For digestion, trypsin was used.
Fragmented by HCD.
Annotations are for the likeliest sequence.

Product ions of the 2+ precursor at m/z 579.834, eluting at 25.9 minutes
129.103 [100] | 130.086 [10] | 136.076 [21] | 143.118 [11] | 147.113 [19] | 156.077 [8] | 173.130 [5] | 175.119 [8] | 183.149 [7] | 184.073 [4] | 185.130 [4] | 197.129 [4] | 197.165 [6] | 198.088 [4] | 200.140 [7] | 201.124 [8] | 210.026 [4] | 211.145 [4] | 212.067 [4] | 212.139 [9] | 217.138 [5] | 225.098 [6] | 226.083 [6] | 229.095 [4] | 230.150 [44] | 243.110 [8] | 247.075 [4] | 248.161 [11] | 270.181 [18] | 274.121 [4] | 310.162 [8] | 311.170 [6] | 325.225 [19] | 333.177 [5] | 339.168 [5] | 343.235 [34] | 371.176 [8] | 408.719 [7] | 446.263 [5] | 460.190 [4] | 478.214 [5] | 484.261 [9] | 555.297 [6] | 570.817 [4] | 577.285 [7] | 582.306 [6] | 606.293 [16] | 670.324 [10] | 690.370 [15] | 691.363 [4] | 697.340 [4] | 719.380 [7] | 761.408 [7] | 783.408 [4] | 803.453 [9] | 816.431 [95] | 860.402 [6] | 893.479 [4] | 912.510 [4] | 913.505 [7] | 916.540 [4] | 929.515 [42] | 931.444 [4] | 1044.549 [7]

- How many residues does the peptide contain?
  Length: 10 residues.

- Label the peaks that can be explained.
  147.11	y1+ +K
333.18	y3+ +AD
446.26	y4+ +L
606.29	y5+ +C(+57.02)
719.38	y6+ +I
816.43	y7+ +P
408.72	y7++
929.52	y8+ +L
230.15	b2+ +TK
343.24	b3+ +L
129.10	y1-H2O+
130.09	y1-NH3+
212.14	b2-H2O+
325.23	b3-H2O+
183.15	internal-LP-CO
185.13	internal-LA
211.15	internal-LP
274.12	internal-IC(+57.02)
371.18	internal-PIC(+57.02)
460.19	internal-C(+57.02)LAD
484.26	internal-LPIC(+57.02)
555.30	internal-PIC(+57.02)LA
670.32	internal-PIC(+57.02)LAD

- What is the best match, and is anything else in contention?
  1) TKLPIC(+57.02)LADK (prob. 99%)

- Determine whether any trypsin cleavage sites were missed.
  Total missed: 1 (after K2).

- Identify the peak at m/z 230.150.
  That's b2+ at m/z 230.150, in other words the first 2 residues (TK), charge 1+.

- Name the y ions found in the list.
  y1, y3, y4, y5, y6, y7 and y8.